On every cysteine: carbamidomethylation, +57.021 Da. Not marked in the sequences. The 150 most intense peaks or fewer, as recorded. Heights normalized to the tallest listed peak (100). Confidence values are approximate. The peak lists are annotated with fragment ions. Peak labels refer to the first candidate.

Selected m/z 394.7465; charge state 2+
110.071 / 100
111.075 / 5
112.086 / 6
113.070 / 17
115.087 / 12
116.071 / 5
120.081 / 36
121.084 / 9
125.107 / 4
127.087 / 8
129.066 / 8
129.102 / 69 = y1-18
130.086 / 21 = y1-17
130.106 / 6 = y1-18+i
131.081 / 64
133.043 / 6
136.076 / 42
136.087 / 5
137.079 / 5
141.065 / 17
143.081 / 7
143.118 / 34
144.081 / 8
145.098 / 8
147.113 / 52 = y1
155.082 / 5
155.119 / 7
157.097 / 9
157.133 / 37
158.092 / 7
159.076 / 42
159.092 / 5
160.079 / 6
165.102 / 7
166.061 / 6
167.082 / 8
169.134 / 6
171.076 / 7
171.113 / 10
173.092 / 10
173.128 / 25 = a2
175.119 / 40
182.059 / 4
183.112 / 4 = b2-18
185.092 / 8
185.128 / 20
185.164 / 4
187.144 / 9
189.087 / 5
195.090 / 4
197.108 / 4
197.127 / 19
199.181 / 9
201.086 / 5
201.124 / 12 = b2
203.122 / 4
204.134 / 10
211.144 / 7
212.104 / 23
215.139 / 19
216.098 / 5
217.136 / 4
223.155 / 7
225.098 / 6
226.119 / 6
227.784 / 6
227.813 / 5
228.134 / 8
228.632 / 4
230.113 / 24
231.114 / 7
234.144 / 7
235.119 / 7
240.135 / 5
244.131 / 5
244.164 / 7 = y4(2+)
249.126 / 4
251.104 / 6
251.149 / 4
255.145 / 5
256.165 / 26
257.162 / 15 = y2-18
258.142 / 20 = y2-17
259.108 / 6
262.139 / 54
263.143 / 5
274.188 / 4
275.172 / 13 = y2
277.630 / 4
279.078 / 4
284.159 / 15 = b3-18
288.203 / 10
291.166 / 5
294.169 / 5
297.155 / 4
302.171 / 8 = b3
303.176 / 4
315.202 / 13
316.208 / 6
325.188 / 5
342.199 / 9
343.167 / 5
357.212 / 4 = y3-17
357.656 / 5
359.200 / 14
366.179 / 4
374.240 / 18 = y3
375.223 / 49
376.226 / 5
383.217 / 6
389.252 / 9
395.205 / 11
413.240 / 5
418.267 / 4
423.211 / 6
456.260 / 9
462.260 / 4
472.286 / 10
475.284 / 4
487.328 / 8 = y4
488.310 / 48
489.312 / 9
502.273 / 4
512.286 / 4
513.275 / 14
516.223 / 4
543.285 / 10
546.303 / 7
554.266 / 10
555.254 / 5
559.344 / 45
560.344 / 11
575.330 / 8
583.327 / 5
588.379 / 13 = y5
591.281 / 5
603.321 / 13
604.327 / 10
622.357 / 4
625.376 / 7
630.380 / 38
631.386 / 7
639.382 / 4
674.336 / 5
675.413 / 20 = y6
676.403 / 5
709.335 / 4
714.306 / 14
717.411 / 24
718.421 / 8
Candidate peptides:
* LSTLVQK (0.90)
PTMs: none | Molecular formula: C35H65N9O11 | Precursor error: -2.4 ppm | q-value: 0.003 | Source protein: Transcriptional regulator ATRX (Atrx, Q61687) | Measured neutral mass: 787.478 Da | Residues whose order the peaks leave open: none

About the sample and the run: Species of origin: Mus musculus. Peptides were produced with trypsin as the protease. Measured on Orbitrap Exploris 480 (HCD).